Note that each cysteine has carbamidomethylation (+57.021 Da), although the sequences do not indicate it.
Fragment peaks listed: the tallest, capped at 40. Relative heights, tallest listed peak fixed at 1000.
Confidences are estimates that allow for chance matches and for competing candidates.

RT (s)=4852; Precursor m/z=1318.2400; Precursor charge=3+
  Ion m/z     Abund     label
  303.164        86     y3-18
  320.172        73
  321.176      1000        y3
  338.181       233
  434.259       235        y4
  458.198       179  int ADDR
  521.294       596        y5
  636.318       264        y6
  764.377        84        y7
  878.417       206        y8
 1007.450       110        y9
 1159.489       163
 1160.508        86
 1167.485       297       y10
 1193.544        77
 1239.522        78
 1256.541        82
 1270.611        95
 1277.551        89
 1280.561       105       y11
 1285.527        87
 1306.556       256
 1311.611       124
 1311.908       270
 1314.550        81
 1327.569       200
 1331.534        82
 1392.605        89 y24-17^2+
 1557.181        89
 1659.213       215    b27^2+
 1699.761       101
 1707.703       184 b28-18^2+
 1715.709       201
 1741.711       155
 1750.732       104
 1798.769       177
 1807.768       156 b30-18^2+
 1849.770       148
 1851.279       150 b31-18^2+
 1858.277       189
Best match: [Acetyl]-HTECCHGDLLECADDRADLAKYICENQDSISSK (confidence 0.90)
Modified residues: acetylation on the N-terminus
Molecular formula: C159H250N48O62S4
Theoretical neutral mass: 3951.6768 Da
Precursor mass error: +5.4 ppm
From protein: Albumin (ALB, P02768)
Residues: 266-298
Species: Homo sapiens
Order not fixed by the main ion series: H1-Y22, S31-K33

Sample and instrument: The sample was taken from Homo sapiens. Experimental condition: material: lymph node metastasis tissue; clinical group: metastatic melanoma; extract: tryptic peptides, SCX fractionated; method: nano-LC C18, Q Exactive top10 DDA; fraction: SCX fraction 500 mM KCl. Spectra were acquired by HCD fragmentation.